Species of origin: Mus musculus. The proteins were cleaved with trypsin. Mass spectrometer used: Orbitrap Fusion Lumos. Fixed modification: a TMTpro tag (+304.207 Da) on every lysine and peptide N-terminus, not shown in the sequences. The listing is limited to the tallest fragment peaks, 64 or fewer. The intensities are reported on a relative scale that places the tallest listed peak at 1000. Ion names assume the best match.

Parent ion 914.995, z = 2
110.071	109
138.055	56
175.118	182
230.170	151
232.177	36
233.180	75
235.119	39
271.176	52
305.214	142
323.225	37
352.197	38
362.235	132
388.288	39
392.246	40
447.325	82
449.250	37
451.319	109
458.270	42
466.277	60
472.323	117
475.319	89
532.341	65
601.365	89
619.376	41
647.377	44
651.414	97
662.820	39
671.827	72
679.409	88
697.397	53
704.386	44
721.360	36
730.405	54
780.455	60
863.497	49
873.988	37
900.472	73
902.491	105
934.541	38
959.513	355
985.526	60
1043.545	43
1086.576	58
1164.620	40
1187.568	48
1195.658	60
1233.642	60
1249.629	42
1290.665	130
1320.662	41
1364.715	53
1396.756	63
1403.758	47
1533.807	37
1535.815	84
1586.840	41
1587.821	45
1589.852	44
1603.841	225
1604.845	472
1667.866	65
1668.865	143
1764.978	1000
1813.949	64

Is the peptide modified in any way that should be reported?
Yes. Present: oxidation on M6.

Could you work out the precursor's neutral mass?
By the relation M = (m/z − 1.00728) × 2, M is 1827.975 Da.

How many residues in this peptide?
Residue count: 14.

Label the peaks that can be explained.
175.118: y_1; 472.323: y_4; 601.365: y_5; 730.405: y_6; 902.491: y_8; 362.235: b_1; 475.319: b_2; 532.341: b_3; 679.409: b_4; 780.455: b_5; 271.176: y_2-17; 985.526: y_9-64; 1086.576: y_10-64; 1233.642: y_11-64; 1290.665: y_12-64; 1403.758: y_13-64; 863.497: b_6-64; 1164.620: b_9-64; 447.325: a_2; 651.414: a_4; 305.214: whole tag

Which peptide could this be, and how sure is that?
GLGFTM[Oxidation]ATEEAIIR, very high, 99%

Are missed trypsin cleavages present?
No site was missed.

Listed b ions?
b1, b2, b3, b4 and b5.